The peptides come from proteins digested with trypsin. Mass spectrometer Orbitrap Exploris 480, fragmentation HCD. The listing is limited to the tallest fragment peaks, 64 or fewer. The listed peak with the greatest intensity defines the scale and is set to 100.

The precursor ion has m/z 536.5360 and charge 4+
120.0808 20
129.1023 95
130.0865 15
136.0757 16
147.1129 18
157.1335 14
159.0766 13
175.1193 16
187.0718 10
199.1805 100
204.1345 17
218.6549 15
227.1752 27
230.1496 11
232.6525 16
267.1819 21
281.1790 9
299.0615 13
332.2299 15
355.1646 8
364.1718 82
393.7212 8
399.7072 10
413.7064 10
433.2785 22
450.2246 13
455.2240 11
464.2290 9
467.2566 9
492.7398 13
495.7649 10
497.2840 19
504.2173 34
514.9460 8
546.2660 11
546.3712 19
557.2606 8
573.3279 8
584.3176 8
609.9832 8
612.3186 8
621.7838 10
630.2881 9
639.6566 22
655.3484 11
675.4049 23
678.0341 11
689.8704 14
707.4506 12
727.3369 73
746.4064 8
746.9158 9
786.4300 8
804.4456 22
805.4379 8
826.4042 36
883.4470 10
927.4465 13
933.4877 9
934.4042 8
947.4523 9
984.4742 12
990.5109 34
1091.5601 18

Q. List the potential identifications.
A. LLPERQTDVTGEEELTKGK, very strong, 99%

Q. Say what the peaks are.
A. 129.1023 = y1-H2O, 130.0865 = y1-NH3, 147.1129 = y1, 199.1805 = a2, 204.1345 = y2, 227.1752 = b2, 332.2299 = y3, 393.7212 = y7-H2O++, 433.2785 = y4, 495.7649 = y9++, 639.6566 = y17+++, 675.4049 = y6, 727.3369 = internal PERQTD, 786.4300 = y7-H2O, 804.4456 = y7, 933.4877 = y8, 990.5109 = y9, 1091.5601 = y10

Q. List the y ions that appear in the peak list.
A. y1, y2, y3, y4, y6, y7, y8, y9, y10 and y17.

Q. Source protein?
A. Mediator of DNA damage checkpoint protein 1 (MDC1, Q14676), residues 838 to 856.